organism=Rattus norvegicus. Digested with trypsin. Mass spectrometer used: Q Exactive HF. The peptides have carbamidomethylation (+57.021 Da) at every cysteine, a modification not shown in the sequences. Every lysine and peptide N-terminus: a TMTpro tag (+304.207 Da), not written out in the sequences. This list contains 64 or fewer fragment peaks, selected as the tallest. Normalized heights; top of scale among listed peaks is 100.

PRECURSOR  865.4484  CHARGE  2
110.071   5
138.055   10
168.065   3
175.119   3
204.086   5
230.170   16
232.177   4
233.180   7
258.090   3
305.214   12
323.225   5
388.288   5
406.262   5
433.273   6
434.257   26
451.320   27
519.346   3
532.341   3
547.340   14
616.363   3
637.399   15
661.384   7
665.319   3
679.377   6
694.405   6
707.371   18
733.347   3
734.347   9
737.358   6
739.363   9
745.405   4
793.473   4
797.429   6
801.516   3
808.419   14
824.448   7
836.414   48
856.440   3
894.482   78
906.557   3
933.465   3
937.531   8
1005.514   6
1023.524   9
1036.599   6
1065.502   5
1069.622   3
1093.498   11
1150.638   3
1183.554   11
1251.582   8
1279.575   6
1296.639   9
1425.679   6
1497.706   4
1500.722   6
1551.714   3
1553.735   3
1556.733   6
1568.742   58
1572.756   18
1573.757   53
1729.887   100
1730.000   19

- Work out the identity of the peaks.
  1729.887 prec+; 894.482 y4+; 836.414 b4+; 451.320 y1+; 434.257 b1+; 707.371 b3+; 637.399 y2+; 808.419 a4+; 547.340 b2+; 305.214 cleaved tag; 1093.498 b6+; 1183.554 y6+; 1296.639 y7+; 1023.524 y5+; 1251.582 a7+; 797.429 y3+; 1279.575 b7+; 679.377 a3+; 1005.514 y5-H2O+; 1065.502 a6+; 406.262 a1+; 519.346 a2+; 856.440 prec-H2O++; 933.465 b5+

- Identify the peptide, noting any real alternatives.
  ELCEPCWK (prob. 99%)
Probable co-eluting peptide: QVEYLVNEK, 2+, precursor 865.50. Ions: 532.341 b2+; 661.384 b3+; 694.405 y3+; 793.473 y4+; 824.448 b4+; 906.557 y5+; 937.531 b5+; 1036.599 b6+; 1069.622 y6+; 1150.638 b7+